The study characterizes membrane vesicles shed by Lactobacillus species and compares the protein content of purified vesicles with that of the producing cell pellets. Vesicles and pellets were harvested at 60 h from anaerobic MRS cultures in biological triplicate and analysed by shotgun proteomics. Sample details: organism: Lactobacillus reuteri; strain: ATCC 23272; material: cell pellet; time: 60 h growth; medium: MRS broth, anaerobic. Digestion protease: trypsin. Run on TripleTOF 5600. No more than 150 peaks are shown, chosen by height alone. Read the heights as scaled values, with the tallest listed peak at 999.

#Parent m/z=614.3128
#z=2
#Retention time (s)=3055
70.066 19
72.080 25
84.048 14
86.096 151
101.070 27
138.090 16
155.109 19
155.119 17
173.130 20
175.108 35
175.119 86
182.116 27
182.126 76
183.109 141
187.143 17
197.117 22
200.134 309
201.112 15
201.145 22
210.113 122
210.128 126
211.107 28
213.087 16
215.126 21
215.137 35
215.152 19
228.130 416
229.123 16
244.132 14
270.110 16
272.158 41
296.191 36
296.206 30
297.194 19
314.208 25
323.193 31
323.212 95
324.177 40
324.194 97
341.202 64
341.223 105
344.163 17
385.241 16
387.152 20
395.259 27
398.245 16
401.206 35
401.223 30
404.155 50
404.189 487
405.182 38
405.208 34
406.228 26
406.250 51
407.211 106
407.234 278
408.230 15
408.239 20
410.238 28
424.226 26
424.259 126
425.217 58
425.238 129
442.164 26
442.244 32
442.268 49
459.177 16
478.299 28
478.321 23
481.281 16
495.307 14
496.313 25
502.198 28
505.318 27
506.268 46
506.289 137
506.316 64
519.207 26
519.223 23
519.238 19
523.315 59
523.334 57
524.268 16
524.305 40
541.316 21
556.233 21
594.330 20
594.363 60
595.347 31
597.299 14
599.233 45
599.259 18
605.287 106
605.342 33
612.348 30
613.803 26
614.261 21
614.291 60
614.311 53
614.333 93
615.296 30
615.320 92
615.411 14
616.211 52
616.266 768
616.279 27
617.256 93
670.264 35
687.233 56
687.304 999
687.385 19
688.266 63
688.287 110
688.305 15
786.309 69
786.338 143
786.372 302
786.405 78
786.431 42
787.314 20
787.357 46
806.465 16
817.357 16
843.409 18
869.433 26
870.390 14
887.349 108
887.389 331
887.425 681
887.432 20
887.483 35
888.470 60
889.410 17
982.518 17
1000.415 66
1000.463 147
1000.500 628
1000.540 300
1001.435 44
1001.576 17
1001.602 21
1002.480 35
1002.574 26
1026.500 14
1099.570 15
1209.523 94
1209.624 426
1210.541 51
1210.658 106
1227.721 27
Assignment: QVITVAPDGGDR
Est. probability: 99%
Mods: none
Elemental formula: C51H86N16O19
Mass error: -11.8 ppm
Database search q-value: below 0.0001
Protein match: Cysteine synthase (Lreu_1792, A5VMF7)
Organism: Limosilactobacillus reuteri
Neutral mass: 1226.611 Da
Order not shown by the fragments: G9-D11
Marked peaks:
70.066  Imm-P
72.080  Imm-V
86.096  Imm-L/I
101.070  a1
175.119  y1
187.143  IT-CO internal
200.134  a2
210.128  b2-H2O
211.107  b2-NH3
213.087  PD internal
215.137  IT internal
228.130  b2
270.110  PDG internal
272.158  TVA internal
296.191  VIT-H2O internal
314.208  VIT internal
323.212  b3-H2O
324.194  b3-NH3
341.223  b3
344.163  y7++
385.241  ITVA internal
387.152  y4-NH3
404.189  y4
424.259  b4-H2O
425.238  b4-NH3
442.268  b4
502.198  y5-NH3
519.223  y5
523.315  b5-H2O
524.305  b5-NH3
541.316  b5
594.363  b6-H2O
595.347  b6-NH3
599.233  y6-NH3
614.311  precursor++
616.266  y6
670.264  y7-NH3
687.304  y7
786.372  y8
806.465  b8-H2O
869.433  y9-H2O
870.390  y9-NH3
887.425  y9
982.518  y10-H2O
1000.500  y10
1099.570  y11